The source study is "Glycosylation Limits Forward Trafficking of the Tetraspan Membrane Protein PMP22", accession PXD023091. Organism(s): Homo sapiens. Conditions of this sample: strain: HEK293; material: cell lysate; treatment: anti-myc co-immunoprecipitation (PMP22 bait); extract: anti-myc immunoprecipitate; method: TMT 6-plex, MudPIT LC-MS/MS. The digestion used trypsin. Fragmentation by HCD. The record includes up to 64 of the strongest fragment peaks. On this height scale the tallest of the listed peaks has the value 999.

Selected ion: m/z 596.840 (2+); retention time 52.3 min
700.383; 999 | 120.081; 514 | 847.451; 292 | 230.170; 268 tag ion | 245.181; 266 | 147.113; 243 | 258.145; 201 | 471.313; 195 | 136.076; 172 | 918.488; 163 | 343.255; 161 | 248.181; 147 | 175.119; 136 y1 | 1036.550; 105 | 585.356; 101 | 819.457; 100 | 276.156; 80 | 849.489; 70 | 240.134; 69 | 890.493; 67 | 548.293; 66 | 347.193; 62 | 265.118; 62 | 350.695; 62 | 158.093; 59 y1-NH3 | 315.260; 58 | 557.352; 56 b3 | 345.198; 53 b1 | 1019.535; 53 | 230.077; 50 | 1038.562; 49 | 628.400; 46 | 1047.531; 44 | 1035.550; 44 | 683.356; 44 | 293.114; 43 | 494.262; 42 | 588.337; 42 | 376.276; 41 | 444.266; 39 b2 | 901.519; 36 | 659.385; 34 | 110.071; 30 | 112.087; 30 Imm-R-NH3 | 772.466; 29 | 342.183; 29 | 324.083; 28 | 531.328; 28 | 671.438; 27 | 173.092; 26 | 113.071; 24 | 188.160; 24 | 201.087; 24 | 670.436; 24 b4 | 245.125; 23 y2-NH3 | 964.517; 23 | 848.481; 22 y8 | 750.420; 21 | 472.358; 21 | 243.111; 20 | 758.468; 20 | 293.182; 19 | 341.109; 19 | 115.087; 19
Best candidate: (tmt)-DVLLSSSSR (high, 90%)
Chemical formula: C47[13C]4H90N13[15N]O18 | Calculated monoisotopic mass: 1191.6662 Da | Matched intensity: 12% | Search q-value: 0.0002 | Protein match: Zinc finger protein 281 (ZNF281, Q9Y2X9) | Position in protein: 194-202 | Protein's organism: Homo sapiens | Measured neutral mass: 1191.665 Da | Order taken from the database: none